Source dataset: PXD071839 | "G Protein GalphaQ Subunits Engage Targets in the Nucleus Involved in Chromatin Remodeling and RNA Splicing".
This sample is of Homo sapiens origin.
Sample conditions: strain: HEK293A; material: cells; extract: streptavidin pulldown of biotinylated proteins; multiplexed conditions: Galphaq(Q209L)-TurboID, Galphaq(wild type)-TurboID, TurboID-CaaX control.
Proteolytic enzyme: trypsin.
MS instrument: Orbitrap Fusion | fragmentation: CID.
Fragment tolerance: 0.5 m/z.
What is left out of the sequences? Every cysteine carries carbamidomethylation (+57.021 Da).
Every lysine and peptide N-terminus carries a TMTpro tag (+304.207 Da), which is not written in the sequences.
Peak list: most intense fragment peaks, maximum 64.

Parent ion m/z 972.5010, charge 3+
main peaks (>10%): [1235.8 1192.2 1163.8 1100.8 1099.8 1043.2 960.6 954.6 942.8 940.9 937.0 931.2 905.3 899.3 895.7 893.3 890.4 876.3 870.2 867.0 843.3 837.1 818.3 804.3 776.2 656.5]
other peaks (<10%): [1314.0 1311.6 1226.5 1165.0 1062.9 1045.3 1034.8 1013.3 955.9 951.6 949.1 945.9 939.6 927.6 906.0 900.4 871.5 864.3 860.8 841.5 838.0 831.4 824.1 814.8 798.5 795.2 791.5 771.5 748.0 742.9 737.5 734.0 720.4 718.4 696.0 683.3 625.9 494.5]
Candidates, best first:
1. GHYEVTGSDDETGKLQGSGVSLA - near certain
Modified residues: only the fixed ones
Chemical formula: C112[13C]14H201N29[15N]4O45
Error: +0.2 ppm
Bond coverage: 14 of 22
Organism: Homo sapiens
Neutral mass: 2914.481 Da
Cleavage: one end was not made by the enzyme
Stretches of unproven order: G1-E4, T6-D9, D10-E11, G13-K14
Ions assigned: {"876.3": "b20+++", "1163.8": "b16++", "1099.8": "b15++", "1043.2": "b14++", "905.3": "b21+++", "843.3": "b19+++", "776.2": "y13++ or b16+++", "942.8": "b22+++", "1235.8": "b18++", "1192.2": "b17++", "890.4": "b5", "795.2": "b17+++", "748.0": "b11++", "831.4": "y9", "798.5": "b12++", "718.4": "y8", "1314.0": "b20++", "625.9": "b9++", "791.5": "b4"}